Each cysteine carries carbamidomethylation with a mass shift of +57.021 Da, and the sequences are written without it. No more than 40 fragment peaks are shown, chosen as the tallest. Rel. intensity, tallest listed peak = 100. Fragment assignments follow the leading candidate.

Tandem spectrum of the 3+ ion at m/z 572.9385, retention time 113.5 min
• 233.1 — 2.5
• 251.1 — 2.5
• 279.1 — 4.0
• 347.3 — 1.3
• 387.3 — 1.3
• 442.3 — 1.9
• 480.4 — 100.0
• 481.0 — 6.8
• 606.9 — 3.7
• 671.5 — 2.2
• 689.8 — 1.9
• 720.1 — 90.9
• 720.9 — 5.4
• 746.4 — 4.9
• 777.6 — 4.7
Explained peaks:
* 480.4 = y12^3+
* 720.1 = y12^2+
* 746.4 = y6
* 777.6 = y13^2+
* 279.1 = b2
* 606.9 = y10^2+
* 251.1 = a2
* 671.5 = y11^2+
First choice: YDPEDTLHALNICR, 99%
Monoisotopic mass: 1715.7937 Da; Precursor error: -0.0 ppm; Matched intensity: 91%; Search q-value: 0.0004; Protein: Uncharacterized protein (B9G79_07300, A0A1Z3N7D3); Species: Bdellovibrio bacteriovorus; Neutral mass: 1715.794 Da; Residues the ladder does not order: D5-H8, A9-R14

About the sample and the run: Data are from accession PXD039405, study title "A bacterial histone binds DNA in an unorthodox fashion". Recorded for this sample: organism: Bdellovibrio bacteriovorus; material: cells; extract: sucrose gradient top fraction (soluble cytosolic proteins); method: LTQ Orbitrap Velos, CID, 120 min stepped gradient. The proteins underwent trypsin digestion. Ions fragmented via CID. MS2 resolution: low (0.5 m/z tolerance).